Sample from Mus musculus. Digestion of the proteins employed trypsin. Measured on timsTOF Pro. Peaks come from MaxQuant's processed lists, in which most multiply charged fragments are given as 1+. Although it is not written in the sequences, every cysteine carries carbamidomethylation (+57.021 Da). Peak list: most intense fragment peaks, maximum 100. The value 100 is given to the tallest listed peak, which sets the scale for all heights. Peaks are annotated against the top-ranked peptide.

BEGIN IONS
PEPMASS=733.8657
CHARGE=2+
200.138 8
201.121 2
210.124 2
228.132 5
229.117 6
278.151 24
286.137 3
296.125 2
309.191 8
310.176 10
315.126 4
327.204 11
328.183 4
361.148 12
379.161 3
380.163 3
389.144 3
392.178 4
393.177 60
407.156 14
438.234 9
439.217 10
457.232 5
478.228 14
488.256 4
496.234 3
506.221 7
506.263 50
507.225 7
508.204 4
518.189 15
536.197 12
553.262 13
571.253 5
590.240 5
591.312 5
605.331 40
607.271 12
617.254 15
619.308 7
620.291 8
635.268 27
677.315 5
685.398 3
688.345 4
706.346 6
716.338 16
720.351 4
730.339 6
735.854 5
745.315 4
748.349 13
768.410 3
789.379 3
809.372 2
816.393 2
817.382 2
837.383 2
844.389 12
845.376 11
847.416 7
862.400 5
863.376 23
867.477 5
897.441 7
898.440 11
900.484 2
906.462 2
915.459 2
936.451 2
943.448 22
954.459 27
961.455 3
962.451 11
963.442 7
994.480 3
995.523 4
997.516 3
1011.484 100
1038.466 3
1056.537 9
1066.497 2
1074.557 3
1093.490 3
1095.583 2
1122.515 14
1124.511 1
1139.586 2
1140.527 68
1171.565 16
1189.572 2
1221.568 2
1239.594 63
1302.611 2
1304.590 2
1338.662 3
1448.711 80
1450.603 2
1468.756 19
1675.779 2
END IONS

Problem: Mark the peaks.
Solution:
200.138: a2
210.124: b2-H2O
228.132: b2
229.117: internal-VE
278.151: y2
286.137: internal-VEG
309.191: b3-H2O
310.176: b3-NH3
327.204: b3
392.178: internal-YEV
393.177: y3
407.156: internal-EGGY
438.234: b4-H2O
439.217: b4-NH3
457.232: internal-EVLN[Deamidated]
488.256: y4-H2O
496.234: b5-NH3
506.263: y4
553.262: b6-NH3
605.331: y5
620.291: y11^2
716.338: b7-NH3
844.389: b8-H2O
845.376: b8-NH3
862.400: b8
897.441: y7
936.451: y8-H2O
943.448: b9-H2O
954.459: y8
961.455: b9
1011.484: y9
1056.537: b10-H2O
1074.557: b10
1122.515: y10-H2O
1140.527: y10
1171.565: b11-H2O
1189.572: b11
1221.568: y11-H2O
1239.594: y11
1302.611: b12-H2O
1338.662: y12

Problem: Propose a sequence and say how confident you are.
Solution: QVVEGGYEVLN[Deamidated]MK
Confidence in the match: 0.99

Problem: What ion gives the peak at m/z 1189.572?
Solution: Identity of m/z 1189.572: b11 - the first 11 residues (QVVEGGYEVLN), charge 1+.